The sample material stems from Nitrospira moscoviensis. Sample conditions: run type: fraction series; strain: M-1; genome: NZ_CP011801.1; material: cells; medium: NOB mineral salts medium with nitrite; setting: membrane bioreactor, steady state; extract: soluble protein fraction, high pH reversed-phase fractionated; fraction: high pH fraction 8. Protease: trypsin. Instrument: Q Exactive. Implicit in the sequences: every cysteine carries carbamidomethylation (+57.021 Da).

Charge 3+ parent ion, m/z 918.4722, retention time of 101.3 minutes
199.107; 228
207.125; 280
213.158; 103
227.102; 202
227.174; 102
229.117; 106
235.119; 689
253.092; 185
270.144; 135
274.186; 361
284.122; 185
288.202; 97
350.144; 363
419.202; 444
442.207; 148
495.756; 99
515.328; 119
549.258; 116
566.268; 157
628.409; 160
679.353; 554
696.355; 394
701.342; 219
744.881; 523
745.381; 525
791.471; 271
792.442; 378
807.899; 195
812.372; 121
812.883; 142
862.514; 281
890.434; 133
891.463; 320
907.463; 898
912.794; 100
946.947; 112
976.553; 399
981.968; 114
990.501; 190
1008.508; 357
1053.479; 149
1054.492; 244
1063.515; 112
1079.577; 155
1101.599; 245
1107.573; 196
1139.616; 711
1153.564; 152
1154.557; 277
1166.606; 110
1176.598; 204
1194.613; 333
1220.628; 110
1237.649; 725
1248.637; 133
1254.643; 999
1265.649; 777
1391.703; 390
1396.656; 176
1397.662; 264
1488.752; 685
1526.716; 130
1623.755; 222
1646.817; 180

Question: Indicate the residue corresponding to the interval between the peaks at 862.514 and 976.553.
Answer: The separation is 114.039, consistent with asparagine (N) at residue mass 114.043.

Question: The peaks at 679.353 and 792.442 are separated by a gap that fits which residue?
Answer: The gap equals 113.089 and corresponds to leucine or isoleucine (L/I), which has a residue mass of 113.084.

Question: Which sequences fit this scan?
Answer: RFDFILDTVSAPHDYNAYLNLLR - 99%

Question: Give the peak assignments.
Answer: 1254.643 (y10); 907.463 (b7); 1265.649 (b11); 1237.649 (a11); 1139.616 (y9); 235.119 (internal-PH); 1488.752 (y12); 679.353 (b5); 745.381 (y12++ 13C); 744.881 (y12++); 419.202 (b3); 976.553 (y8); 696.355 (y11++); 1391.703 (y11); 792.442 (b6); 350.144 (internal-PHD); 1008.508 (b8); 1194.613 (b10); 862.514 (y7); 207.125 (internal-PH-CO); 791.471 (y6); 1054.492 (b18-H2O++); 1176.598 (b10-H2O); 1107.573 (b9); 807.899 (b14++); 990.501 (b8-H2O); 253.092 (internal-HD); 1646.817 (y14); 628.409 (y5); 566.268 (b4); 890.434 (b7-NH3); 515.328 (y4); 981.968 (b17++); 229.117 (internal-LD); 227.174 (internal-IL); 912.794 (parent-NH3+++); 495.756 (b8-H2O++); 288.202 (y2)

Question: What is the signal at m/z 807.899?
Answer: The peak at m/z 807.899 is b14++: the first 14 residues (RFDFILDTVSAPHD), charge 2+.